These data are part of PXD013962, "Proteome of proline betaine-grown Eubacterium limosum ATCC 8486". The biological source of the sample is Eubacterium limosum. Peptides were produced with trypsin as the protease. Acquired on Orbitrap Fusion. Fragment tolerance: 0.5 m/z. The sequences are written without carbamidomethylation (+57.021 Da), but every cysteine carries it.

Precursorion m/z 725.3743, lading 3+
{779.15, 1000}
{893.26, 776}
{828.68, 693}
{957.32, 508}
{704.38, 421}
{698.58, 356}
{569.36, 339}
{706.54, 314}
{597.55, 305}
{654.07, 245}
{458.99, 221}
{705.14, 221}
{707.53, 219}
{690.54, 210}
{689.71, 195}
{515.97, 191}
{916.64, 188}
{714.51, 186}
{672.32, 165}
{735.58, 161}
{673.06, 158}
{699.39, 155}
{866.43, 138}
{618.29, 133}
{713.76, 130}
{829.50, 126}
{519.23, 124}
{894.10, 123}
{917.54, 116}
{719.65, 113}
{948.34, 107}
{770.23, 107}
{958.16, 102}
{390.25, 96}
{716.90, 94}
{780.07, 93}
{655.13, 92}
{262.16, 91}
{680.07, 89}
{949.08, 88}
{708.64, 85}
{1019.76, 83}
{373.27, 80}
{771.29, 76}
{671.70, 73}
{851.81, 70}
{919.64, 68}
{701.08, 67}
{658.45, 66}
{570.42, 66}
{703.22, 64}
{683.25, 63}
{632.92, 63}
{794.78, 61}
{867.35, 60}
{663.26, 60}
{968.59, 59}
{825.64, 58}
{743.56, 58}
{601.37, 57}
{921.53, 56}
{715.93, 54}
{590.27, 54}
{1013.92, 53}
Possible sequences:
#1 M[Oxidation]NQEVSYLYNPLHPAILR (confident)
Formula: C98H152N26O28S; Monoisotopic mass: 2173.0990 Da; Precursor mass error: +0.9 ppm; Bond coverage: 12 of 17; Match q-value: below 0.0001; Observed mass: 2173.101 Da; Residues the ladder does not order: P11-L12, P14-R18
Peak identities: 262.16 (b2), 390.25 (b3), 458.99 (y8^2+), 515.97 (y9^2+), 519.23 (b4), 569.36 (y5), 570.42 (y5 13C), 597.55 (y10^2+), 618.29 (b5), 654.07 (y11^2+), 706.54 (y6), 719.65 (precursor-18^3+), 735.58 (y12^2+), 779.15 (y13^2+), 828.68 (y14^2+), 893.26 (y15^2+), 916.64 (y8), 917.54 (y8 13C), 957.32 (y16^2+), 1013.92 (y17^2+)